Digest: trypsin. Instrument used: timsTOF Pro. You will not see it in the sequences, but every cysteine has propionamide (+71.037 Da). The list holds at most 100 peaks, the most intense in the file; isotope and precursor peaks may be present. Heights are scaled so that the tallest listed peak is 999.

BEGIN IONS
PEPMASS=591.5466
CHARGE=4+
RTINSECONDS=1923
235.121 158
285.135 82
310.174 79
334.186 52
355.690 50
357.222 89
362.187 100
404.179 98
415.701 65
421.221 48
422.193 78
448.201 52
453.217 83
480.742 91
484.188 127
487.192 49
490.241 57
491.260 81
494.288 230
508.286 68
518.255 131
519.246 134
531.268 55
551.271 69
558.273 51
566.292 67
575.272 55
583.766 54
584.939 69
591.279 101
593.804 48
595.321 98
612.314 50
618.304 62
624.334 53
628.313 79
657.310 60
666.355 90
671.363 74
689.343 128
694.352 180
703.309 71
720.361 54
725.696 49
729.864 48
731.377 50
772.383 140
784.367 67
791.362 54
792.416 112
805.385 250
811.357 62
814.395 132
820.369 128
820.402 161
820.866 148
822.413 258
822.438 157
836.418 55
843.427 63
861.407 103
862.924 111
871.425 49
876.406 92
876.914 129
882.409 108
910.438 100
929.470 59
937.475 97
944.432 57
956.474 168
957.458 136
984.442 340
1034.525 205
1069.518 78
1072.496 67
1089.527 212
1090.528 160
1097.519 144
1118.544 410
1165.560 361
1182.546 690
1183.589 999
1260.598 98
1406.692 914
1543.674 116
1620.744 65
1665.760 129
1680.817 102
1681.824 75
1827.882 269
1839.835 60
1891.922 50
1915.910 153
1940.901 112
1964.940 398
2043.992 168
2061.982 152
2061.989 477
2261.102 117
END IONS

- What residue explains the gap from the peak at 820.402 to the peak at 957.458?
  The gap comes to 137.056. The residue that fits is histidine (H), residue mass 137.059.

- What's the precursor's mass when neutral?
  Mass (neutral) 2362.157 Da, computed as (m/z − 1.00728) × 4.

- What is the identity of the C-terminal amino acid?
  Lysine (K).

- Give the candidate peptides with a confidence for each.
  TSLPHFHHPETSRPDSNIYK
P(correct): 99%

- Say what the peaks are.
  310.174 = y2, 422.193 = internal HFH, 519.246 = internal PHFH, 531.268 = y9-H2O²⁺, 624.334 = y5, 725.696 = y18³⁺, 772.383 = y13²⁺, 792.416 = a7, 820.402 = b7, 836.418 = y7, 861.407 = b15-H2O²⁺, 929.470 = a8, 957.458 = b8, 1165.560 = b10-H2O, 1406.692 = y12, 1680.817 = y14, 1681.824 = y14 13C, 1827.882 = y15, 1940.901 = b17, 1964.940 = y16, 2043.992 = y17-H2O, 2061.989 = y17